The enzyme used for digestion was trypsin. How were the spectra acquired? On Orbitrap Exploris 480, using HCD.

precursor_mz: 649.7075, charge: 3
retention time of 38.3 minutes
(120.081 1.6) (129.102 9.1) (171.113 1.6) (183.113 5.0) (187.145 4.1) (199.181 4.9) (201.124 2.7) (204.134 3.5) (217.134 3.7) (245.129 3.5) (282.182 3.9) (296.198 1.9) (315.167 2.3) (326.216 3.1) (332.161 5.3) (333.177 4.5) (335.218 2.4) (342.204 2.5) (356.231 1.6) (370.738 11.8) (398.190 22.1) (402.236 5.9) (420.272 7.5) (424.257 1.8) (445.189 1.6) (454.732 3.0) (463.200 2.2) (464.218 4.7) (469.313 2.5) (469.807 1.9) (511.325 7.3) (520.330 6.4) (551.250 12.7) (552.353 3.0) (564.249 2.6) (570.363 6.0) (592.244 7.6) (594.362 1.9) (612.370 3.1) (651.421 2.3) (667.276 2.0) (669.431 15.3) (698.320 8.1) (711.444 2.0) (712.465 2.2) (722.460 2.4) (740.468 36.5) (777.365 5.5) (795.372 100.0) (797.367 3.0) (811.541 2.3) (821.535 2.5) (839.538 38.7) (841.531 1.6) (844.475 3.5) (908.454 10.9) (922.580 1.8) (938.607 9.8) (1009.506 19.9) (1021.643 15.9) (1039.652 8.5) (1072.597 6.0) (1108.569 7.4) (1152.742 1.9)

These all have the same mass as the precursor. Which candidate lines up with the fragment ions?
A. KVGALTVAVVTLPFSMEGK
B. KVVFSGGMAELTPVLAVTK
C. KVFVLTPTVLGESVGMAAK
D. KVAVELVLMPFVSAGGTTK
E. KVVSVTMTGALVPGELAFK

A, that is, KVGALTVAVVTLPFSMEGK.

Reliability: 99%
Peaks accounted for: 204.134 -> y2 +GK, 333.177 -> y3 +E, 464.218 -> y4 +M, 551.250 -> y5 +S, 698.320 -> y6 +F, 795.372 -> y7 +P, 398.190 -> y7++, 908.454 -> y8 +L, 454.732 -> y8++, 1009.506 -> y9 +T, 1108.569 -> y10 +V, 356.231 -> b4, 469.313 -> b5 +L, 570.363 -> b6 +T, 669.431 -> b7 +V, 335.218 -> b7++, 740.468 -> b8 +A, 370.738 -> b8++, 839.538 -> b9 +V, 420.272 -> b9++, 938.607 -> b10 +V, 469.807 -> b10++, 1039.652 -> b11 +T, 520.330 -> b11++, 1152.742 -> b12 +L, 129.102 -> y1-H2O, 315.167 -> y3-H2O, 777.365 -> y7-H2O, 552.353 -> b6-H2O, 651.421 -> b7-H2O, 326.216 -> b7-H2O++, 722.460 -> b8-H2O, 1021.643 -> b11-H2O, 511.325 -> b11-H2O++, 811.541 -> a9, 171.113 -> VA internal, 183.113 -> TV-H2O internal, 201.124 -> TV internal, 217.134 -> PF-CO internal, 245.129 -> PF internal, 332.161 -> PFS internal, 463.200 -> PFSM internal, 592.244 -> PFSME internal, 120.081 -> immonium F
Likely also present: LIDLSEIIPASK, 2+, precursor 649.89. Ions: 342.204 -> b3, 402.236 -> y4, 844.475 -> y8, 1072.597 -> y10